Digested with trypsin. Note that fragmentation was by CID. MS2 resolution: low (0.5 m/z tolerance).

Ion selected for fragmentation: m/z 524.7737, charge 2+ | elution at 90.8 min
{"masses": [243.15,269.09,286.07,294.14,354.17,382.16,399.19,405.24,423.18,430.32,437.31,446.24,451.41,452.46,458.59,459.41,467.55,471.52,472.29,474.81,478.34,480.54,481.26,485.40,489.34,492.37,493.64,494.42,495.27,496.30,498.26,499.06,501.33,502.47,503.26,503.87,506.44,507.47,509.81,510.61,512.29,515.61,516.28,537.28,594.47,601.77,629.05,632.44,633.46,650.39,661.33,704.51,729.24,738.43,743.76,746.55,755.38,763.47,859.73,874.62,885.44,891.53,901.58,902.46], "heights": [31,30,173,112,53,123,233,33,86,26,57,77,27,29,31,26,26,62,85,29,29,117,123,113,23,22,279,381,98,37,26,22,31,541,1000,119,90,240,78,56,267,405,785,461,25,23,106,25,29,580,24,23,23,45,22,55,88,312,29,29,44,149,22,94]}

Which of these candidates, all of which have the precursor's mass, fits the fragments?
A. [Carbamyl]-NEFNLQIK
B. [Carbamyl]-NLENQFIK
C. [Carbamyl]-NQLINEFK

Option C.

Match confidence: highly likely
Peaks accounted for:
y2 +FK 294.14
y3 +E 423.18
y4 +N 537.28
y5 +I 650.39
y6 +L 763.47
y7 +Q 891.53
y7++ 446.24
b2 +[Carbamyl]-NQ 286.07
b3 +L 399.19
b4 +I 512.29
b6 +NE 755.38
b7 +F 902.46
y3-H2O 405.24
y5-H2O 632.44
b2-NH3 269.09
b3-NH3 382.16
b6-NH3 738.43
b7-NH3 885.44
p-H2O++ 515.61